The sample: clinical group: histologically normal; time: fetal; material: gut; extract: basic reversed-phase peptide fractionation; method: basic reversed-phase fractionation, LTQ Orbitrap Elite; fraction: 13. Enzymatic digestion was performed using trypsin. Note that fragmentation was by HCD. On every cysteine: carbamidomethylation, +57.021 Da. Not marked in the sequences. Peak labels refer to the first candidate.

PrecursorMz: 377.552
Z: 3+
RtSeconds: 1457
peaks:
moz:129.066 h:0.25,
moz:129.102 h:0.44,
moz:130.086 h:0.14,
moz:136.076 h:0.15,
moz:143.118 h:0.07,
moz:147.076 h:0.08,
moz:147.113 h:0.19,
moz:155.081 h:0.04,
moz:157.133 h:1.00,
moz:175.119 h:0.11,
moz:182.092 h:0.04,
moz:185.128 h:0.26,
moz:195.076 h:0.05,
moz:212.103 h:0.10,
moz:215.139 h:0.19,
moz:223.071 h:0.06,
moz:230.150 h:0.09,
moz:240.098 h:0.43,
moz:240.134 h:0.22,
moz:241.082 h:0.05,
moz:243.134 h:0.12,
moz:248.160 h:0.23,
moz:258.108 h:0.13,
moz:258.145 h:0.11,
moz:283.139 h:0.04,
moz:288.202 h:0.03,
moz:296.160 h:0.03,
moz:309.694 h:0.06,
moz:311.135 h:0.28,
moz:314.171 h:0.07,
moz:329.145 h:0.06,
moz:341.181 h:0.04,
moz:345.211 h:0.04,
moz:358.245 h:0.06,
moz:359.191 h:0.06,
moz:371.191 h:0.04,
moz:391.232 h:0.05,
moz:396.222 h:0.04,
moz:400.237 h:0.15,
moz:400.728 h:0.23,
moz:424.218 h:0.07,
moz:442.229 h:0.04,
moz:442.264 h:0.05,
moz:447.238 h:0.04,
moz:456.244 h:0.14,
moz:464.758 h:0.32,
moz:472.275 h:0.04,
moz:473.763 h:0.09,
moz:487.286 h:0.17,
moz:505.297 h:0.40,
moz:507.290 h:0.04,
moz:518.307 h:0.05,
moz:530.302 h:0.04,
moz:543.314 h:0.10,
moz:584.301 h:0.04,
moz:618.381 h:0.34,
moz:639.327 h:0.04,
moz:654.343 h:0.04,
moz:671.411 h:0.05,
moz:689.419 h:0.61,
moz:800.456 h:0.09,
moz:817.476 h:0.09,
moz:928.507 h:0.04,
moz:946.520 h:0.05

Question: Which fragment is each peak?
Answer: 147.11 = y1 +K | 248.16 = y2 +T | 505.30 = y4 +EK | 618.38 = y5 +L | 309.69 = y5 2+ | 689.42 = y6 +A | 345.21 = y6 2+ | 817.48 = y7 +Q | 946.52 = y8 +E | 473.76 = y8 2+ | 530.30 = y9 2+ +L | 185.13 = b2 +AL | 314.17 = b3 +E | 442.23 = b4 +Q | 129.10 = y1-H2O | 130.09 = y1-NH3 | 230.15 = y2-H2O | 358.25 = y3-H2O | 487.29 = y4-H2O | 671.41 = y6-H2O | 800.46 = y7-NH3 | 400.24 = y7-H2O 2+ | 400.73 = y7-NH3 2+ | 928.51 = y8-H2O | 464.76 = y8-H2O 2+ | 296.16 = b3-H2O | 424.22 = b4-H2O | 157.13 = a2 | 215.14 = int(LE-CO) | 240.10 = int(EQ-H2O) | 240.13 = int(EK-H2O) | 243.13 = int(LE) | 258.11 = int(EQ) | 258.15 = int(EK) | 311.14 = int(EQA-H2O) | 329.15 = int(EQA) | 341.18 = int(EKT-H2O) | 359.19 = int(EKT) | 371.19 = int(LEQ) | 442.26 = int(ALEK) | 472.28 = int(LEKT)

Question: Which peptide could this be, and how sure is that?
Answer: ALEQALEKTK - very strong, 99%